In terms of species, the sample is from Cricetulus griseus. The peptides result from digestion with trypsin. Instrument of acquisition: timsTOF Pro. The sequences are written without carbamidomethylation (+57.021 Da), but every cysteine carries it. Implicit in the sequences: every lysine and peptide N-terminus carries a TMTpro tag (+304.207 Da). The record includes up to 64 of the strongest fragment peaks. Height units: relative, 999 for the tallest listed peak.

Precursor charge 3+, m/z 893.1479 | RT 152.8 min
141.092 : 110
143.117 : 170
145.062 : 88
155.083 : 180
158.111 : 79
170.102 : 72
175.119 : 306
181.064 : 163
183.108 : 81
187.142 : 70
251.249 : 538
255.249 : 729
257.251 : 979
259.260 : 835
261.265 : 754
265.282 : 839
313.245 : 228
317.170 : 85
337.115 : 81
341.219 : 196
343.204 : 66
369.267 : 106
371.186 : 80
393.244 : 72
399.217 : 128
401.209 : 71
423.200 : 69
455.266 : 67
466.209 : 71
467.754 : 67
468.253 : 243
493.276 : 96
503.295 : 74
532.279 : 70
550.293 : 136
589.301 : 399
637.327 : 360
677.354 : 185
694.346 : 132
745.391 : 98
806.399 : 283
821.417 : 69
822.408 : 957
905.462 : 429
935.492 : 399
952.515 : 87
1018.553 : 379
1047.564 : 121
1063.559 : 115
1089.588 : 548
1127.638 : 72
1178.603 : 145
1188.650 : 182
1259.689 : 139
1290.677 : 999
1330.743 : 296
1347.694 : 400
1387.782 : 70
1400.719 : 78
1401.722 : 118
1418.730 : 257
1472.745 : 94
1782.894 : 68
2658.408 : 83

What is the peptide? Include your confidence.
GMGSGQLQNLGAAVAIVESSNTIR (99%)

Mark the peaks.
145.062 = internal-GS | 175.119 = y1 | 493.276 = b2 | 503.295 = y4 | 532.279 = b3-H2O | 550.293 = b3 | 637.327 = b4 | 677.354 = y6 | 694.346 = b5 | 806.399 = y7 | 822.408 = b6 | 905.462 = y8 | 935.492 = b7 | 1018.553 = y9 | 1063.559 = b8 | 1089.588 = y10 | 1188.650 = y11 | 1259.689 = y12 | 1290.677 = b10 | 1330.743 = y13 | 1347.694 = b11 | 1400.719 = b12-H2O | 1401.722 = b12-NH3 | 1418.730 = b12 | 1472.745 = b13-NH3

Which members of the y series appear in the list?
y1, y4, y6, y7, y8, y9, y10, y11, y12 and y13.

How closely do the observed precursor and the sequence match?
m/z (calc) = 893.1469; error = +1.1 ppm.

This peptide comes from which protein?
Copper chaperone for superoxide dismutase (Ccs, G3I4K4), residues 77 to 100 (other genes whose proteins hold it: 1).

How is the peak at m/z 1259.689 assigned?
m/z 1259.689 is y12: the last 12 residues (AVAIVESSNTIR), charge 1+.